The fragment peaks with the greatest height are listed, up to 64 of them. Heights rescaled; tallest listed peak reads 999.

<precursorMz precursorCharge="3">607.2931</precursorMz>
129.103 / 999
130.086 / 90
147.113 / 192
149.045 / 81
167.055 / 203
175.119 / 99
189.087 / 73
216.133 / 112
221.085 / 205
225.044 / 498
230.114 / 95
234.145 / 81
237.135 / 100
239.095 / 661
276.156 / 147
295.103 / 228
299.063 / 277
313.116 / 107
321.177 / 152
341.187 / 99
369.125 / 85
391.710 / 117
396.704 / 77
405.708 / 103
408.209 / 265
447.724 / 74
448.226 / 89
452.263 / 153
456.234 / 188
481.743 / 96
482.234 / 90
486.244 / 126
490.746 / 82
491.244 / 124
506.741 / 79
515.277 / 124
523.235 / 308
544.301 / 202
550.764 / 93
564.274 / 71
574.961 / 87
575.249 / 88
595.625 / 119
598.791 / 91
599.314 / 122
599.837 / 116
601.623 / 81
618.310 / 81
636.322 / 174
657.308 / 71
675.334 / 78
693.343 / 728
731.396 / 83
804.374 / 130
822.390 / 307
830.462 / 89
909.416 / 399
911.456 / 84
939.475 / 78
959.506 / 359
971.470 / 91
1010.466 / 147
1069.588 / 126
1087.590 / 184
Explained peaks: 147.113 -> y1, 234.145 -> y2, 321.177 -> y3, 408.209 -> y4, 523.235 -> y5, 636.322 -> y6, 693.343 -> y7, 822.390 -> y8, 909.416 -> y9, 1010.466 -> y10, 216.133 -> b2, 452.263 -> b4, 341.187 -> b6(2+), 405.708 -> b7(2+), 911.456 -> b8, 456.234 -> b8(2+), 564.274 -> b10(2+), 129.103 -> y1-H2O, 130.086 -> y1-NH3, 618.310 -> y6-H2O, 675.334 -> y7-H2O, 804.374 -> y8-H2O, 396.704 -> b7-H2O(2+), 447.724 -> b8-NH3(2+), 490.746 -> b9-H2O(2+), 601.623 -> parent-NH3(3+)
Ranking:
* SKVHTQETSEGLDSSSK	confident
Modified residues: none; Chemical formula: C73H122N22O32; Precursor mass error: -1.1 ppm; Share of listed intensity explained: 48%; Bonds covered: 13 of 16; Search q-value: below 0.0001; Protein match: Glutathione S-transferase C-terminal domain-containing protein (GSTCD, Q8NEC7); Residues: 219-235; Organism: Homo sapiens; Precursor neutral mass: 1818.857 Da; Residues the ladder does not order: S1-K2, V3-H4, T5-Q6

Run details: The study's record names Homo sapiens and Mus musculus. The peptides come from proteins digested with trypsin. Analysis was carried out on Q Exactive.